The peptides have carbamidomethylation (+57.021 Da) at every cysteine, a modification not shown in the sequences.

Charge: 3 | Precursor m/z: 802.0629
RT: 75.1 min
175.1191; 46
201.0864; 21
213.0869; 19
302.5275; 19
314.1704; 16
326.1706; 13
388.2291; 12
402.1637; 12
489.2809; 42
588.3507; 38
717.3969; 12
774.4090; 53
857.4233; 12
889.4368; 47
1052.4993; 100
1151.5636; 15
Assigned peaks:
y1 175.1191
y4 388.2291
y5 489.2809
y6 588.3507
y8 774.4090
y9 889.4368
y10 1052.4993
y11 1151.5636
b2 201.0864
b3 314.1704
internal DP 213.0869
internal PDL 326.1706
Peptide matches: {"AELAAASAGDPDLAVYDGEVTAAAR": "very likely"}
Calculated monoisotopic mass: 2403.1554 Da; Error: +4.8 ppm; Share of listed intensity explained: 88%; Bond coverage: 10 of 24; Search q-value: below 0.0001; Precursor neutral mass: 2403.167 Da

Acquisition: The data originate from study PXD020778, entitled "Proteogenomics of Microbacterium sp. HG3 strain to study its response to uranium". Derived from Microbacterium sp. Conditions of this sample: strain: HG3. Digestion: trypsin. The mass spectrometer was Q Exactive HF.